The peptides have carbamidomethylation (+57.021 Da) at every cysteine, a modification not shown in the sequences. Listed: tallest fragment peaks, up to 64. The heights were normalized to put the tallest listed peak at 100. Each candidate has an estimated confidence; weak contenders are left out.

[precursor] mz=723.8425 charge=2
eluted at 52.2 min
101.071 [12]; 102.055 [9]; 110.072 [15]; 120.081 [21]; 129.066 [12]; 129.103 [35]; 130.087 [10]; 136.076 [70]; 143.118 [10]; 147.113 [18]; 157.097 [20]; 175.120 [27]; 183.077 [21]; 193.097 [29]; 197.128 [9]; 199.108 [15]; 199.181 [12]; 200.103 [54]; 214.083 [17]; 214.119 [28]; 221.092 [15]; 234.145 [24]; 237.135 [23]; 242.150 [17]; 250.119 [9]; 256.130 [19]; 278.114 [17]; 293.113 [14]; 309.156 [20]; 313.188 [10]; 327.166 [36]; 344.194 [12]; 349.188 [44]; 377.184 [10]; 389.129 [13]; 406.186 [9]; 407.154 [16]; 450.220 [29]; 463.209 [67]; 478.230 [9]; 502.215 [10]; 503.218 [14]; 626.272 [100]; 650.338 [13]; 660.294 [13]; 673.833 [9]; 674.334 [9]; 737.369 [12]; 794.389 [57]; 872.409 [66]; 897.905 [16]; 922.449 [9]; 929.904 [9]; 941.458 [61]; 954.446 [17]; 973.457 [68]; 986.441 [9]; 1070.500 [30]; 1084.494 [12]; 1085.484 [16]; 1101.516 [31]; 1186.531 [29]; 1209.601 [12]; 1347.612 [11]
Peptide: VGGYEFGSSITDSK 99%
Formula: C63H95N15O24
Precursor error: +2.1 ppm
Share of listed intensity explained: 36%
Backbone bonds with an ion: 11 of 13
Protein match: Uncharacterized protein (Esi_0000_0488, D8LBJ4)
Organism: Ectocarpus siliculosus
Residues whose order the peaks leave open: S9-I10, T11-D12
Peaks accounted for:
mz,ion
102.055,Imm-E
120.081,Imm-F
129.103,a2
130.087,y1-17
136.076,Imm-Y
147.113,y1
157.097,b2
214.119,b3
234.145,y2
278.114,internal-GGY
349.188,a4
377.184,b4
407.154,internal-GGYE
450.220,y4
650.338,y6
737.369,y7
794.389,y8
941.458,y9
1070.500,y10
1347.612,y13

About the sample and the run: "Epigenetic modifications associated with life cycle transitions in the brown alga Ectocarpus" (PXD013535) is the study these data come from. The sample is from Ectocarpus siliculosus. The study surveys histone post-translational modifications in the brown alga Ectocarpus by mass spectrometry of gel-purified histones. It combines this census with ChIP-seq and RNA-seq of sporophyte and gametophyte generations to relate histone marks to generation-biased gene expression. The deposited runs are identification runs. Experimental condition: strain: Ec32; material: histones from isolated nuclei; extract: acid-extracted histones, SDS-PAGE gel band, protease digest. The protease used was trypsin. Spectra were acquired by HCD fragmentation; the instrument was Q Exactive HF-X.